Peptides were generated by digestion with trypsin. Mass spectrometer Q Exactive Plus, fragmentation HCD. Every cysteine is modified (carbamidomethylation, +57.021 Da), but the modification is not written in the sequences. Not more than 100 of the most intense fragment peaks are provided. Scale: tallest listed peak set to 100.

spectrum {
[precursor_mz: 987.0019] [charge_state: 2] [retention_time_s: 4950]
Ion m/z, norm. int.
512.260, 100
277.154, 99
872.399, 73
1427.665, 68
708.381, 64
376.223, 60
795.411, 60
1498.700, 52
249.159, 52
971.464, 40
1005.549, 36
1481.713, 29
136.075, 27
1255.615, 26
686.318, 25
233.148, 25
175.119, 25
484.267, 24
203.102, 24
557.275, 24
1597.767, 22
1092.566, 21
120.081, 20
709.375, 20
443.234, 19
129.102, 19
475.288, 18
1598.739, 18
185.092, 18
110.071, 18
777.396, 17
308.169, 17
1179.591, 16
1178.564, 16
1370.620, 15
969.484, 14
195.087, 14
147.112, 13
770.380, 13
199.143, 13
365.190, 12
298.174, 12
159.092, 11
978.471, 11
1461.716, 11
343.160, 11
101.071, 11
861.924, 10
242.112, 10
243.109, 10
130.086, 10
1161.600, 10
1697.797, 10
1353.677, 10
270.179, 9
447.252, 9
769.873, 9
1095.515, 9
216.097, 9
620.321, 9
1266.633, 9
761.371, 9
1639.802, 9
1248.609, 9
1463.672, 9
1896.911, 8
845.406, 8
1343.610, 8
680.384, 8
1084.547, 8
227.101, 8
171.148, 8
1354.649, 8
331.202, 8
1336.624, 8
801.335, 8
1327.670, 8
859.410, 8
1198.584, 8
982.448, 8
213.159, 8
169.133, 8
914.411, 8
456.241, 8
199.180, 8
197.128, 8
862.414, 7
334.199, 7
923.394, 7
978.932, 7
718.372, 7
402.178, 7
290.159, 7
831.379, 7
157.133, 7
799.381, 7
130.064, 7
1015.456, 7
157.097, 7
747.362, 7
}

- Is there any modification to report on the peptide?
  No reportable modification.

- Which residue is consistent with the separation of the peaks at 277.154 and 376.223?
  The observed gap, 99.069, agrees with the residue mass of valine (V), 99.068.

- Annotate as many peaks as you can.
  175.119  y1 +R
443.234  y4 +GPN
557.275  y5 +N
686.318  y6 +E
872.399  y7 +W
971.464  y8 +V
1084.547  y9 +L
1198.584  y10 +N
1255.615  y11 +G
1370.620  y12 +D
1427.665  y13 +G
1498.700  y14 +A
1597.767  y15 +V
799.381  y15++
277.154  b2 +YI
376.223  b3 +V
475.288  b4 +V
718.372  b7 +AGD
249.159  a2
978.471  parent-NH3++
270.179  int(VVA)
343.160  int(VAGD)
136.075  imm. Y
159.092  imm. W

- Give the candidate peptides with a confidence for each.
  YIVVAGDGNLVWENGPNR 0.99

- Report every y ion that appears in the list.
  y1, y4, y5, y6, y7, y8, y9, y10, y11, y12, y13, y14 and y15.

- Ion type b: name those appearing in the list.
  b2, b3, b4 and b7.

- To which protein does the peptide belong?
  CBM20 domain-containing protein (AXG93_2318s1400, A0A176VPQ0), residues 152 to 169; it is shared, with other genes numbering 1.

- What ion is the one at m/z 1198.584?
  m/z 1198.584: y10, the last 10 residues (NLVWENGPNR), charge 1+.